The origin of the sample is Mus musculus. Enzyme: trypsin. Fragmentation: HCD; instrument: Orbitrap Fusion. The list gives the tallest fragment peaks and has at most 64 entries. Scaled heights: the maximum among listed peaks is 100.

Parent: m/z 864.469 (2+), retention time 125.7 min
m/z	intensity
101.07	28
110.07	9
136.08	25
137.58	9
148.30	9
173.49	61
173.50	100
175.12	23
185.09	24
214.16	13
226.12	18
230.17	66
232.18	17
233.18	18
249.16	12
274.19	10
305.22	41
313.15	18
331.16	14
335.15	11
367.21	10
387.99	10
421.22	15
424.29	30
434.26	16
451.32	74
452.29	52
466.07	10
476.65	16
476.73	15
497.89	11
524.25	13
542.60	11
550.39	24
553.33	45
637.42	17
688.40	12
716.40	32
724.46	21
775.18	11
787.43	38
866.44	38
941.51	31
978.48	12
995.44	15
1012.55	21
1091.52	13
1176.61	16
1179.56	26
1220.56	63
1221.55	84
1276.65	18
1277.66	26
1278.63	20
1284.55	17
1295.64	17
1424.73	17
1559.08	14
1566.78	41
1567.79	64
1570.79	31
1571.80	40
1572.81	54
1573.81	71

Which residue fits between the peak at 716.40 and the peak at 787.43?
The difference is 71.03, which corresponds to alanine (A), residue mass 71.04.

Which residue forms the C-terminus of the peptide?
K, lysine.

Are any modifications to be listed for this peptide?
Yes, it bears a TMTpro tag on the N-terminus, carbamidomethylation on C6 and a TMTpro tag on K10.

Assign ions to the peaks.
* 136.08 = imm. Y
* 305.22 = intact tag
* 424.29 = a(1)+
* 451.32 = y(1)+
* 452.29 = b(1)+
* 550.39 = y(2)+
* 553.33 = b(2)+
* 637.42 = y(3)+
* 688.40 = a(3)+
* 716.40 = b(3)+
* 724.46 = y(4)+
* 787.43 = b(4)+
* 941.51 = y(6)+
* 1012.55 = y(7)+
* 1091.52 = b(7)+
* 1276.65 = y(9)+
* 1277.66 = y(9)+ M+1

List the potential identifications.
(+304.21)-FTYAGC(+57.02)SSVK(+304.21)
Confidence: secure, 99%
Competing matches: none